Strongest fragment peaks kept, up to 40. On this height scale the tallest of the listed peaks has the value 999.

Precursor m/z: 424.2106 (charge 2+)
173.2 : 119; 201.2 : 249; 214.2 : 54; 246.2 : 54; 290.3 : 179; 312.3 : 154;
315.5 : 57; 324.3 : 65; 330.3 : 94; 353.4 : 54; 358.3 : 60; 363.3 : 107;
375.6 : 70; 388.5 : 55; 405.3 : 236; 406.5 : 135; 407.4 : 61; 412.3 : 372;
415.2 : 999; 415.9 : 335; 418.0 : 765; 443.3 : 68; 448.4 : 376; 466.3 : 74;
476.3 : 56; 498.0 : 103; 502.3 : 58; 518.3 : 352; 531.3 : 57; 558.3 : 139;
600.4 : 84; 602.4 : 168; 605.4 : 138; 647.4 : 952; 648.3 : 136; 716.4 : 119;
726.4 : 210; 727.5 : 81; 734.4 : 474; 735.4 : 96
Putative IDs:
#1 ISELDDR, 0.98
Formula: C34H58N10O15 | Monoisotopic mass: 846.4083 Da | Mass error: -2.0 ppm | Cleavages seen: 5 of 6 | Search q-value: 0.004 | Residues the ladder does not order: D6-R7
What each peak is:
173.2 a2
201.2 b2
290.3 y2
312.3 b3-H2O
324.3 y5²⁺
330.3 b3
405.3 y3
415.2 precursor-H2O²⁺
443.3 b4
518.3 y4
558.3 b5
647.4 y5
648.3 y5 isotope
716.4 y6-H2O
734.4 y6
735.4 y6 isotope

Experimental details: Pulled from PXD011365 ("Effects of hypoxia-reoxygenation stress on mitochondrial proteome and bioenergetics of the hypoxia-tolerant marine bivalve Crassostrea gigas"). Organism(s): Magallana gigas. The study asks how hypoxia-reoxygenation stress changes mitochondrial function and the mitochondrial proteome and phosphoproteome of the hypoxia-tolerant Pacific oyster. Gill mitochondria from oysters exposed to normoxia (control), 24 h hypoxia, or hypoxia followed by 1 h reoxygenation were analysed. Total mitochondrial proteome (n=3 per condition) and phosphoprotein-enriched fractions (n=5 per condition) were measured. The sample: material: gill mitochondria; extract: phosphoprotein-enriched mitochondrial proteins. The proteins underwent trypsin digestion. Peptide fragmentation: CID. Fragment tolerance: 0.5 m/z.